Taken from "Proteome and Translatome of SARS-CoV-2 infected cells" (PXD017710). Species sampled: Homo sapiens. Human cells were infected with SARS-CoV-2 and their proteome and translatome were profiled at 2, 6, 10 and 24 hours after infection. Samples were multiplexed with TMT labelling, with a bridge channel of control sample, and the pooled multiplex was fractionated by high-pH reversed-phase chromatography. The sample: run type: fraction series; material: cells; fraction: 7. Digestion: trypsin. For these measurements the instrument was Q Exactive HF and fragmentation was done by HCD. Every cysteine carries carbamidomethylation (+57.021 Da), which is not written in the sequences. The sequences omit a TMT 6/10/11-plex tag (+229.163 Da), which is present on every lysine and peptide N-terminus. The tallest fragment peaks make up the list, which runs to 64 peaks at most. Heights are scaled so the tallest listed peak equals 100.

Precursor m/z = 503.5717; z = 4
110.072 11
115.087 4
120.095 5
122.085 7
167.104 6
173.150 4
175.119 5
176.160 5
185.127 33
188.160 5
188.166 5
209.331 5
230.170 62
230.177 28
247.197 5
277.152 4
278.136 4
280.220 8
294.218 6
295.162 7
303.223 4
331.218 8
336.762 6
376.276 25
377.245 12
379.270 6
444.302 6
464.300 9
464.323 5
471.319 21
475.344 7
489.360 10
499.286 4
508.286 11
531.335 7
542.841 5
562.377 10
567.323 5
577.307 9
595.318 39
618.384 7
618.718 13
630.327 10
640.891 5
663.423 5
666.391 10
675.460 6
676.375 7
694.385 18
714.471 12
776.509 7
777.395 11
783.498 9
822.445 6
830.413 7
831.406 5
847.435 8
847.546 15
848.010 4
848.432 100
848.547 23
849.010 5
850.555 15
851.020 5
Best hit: KLGPTEGRPQLK 90%
Mods: only the fixed ones; Molecular formula: C82[13C]12H162N21[15N]3O23; Share of listed intensity explained: 19%; Bond coverage: 6 of 11; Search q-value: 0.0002; From protein: Small ribosomal subunit protein uS12m (MRPS12, O15235); Protein positions: 48-59; Protein's organism: Homo sapiens; Neutral mass: 2010.258 Da; Order not shown by the fragments: L2-G3, P4-E6, G7-R8, P9-Q10
Interpreted peaks: 376.276 [y(1)+] | 489.360 [y(2)+] | 714.471 [y(4)+] | 464.300 [y(6)++] | 294.218 [b(1)++] | 379.270 [b(3)++] | 542.841 [b(6)++] | 640.891 [b(8)-NH3++] | 230.170 [cleaved tag]